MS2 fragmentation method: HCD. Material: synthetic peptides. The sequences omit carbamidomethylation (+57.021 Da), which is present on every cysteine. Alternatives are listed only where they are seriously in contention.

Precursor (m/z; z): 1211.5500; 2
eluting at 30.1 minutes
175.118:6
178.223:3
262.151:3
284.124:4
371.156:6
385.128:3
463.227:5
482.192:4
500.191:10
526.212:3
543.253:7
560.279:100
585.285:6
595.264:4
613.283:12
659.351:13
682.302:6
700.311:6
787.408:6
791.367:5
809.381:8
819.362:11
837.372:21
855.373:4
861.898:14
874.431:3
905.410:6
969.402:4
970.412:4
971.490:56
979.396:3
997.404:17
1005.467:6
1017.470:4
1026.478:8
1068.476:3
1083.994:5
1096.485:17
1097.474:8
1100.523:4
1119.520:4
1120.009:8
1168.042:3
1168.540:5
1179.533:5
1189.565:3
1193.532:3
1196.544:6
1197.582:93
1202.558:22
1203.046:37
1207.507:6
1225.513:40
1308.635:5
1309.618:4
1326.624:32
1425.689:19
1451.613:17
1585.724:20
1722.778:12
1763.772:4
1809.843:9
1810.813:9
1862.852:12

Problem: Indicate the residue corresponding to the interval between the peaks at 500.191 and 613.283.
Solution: The spacing of 113.092 matches leucine or isoleucine (L/I), whose residue mass is 113.084.

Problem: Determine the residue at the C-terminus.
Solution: That is arginine (R).

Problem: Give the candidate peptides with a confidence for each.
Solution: SPADELSHCVEPEPSQVPGGSSR
Probability: 99%

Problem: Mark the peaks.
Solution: y1 = 175.118, y2 = 262.151, y5 = 463.227, y6 = 560.279, y7 = 659.351, y8 = 787.408, y9 = 874.431, y10 = 971.490, y11 = 1100.523, y12 = 1197.582, y13 = 1326.624, y14 = 1425.689, y15 = 1585.724, y16 = 1722.778, y16++ = 861.898, y17 = 1809.843, y17++ = 905.410, y19++ = 1026.478, y20++ = 1083.994, y21++ = 1119.520, y22++ = 1168.042, b4 = 371.156, b5 = 500.191, b6 = 613.283, b7 = 700.311, b8 = 837.372, b9 = 997.404, b10 = 1096.485, b11 = 1225.513, b13 = 1451.613, b16 = 1763.772, b17 = 1862.852, y6-NH3 = 543.253, y13-H2O = 1308.635, y13-NH3 = 1309.618, y19-H2O++ = 1017.470, b5-H2O = 482.192, b6-H2O = 595.264, b7-H2O = 682.302, b8-H2O = 819.362, b9-H2O = 979.396, b11-H2O = 1207.507, a6 = 585.285, a8 = 809.381, a10 = 1068.476, parent-H2O++ = 1202.558, parent-NH3++ = 1203.046, internal-PAD = 284.124, internal-SHC = 385.128, internal-HCVE = 526.212, y22++ 13C = 1168.540

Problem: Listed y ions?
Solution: y1, y2, y5, y6, y7, y8, y9, y10, y11, y12, y13, y14, y15, y16, y17, y19, y20, y21 and y22.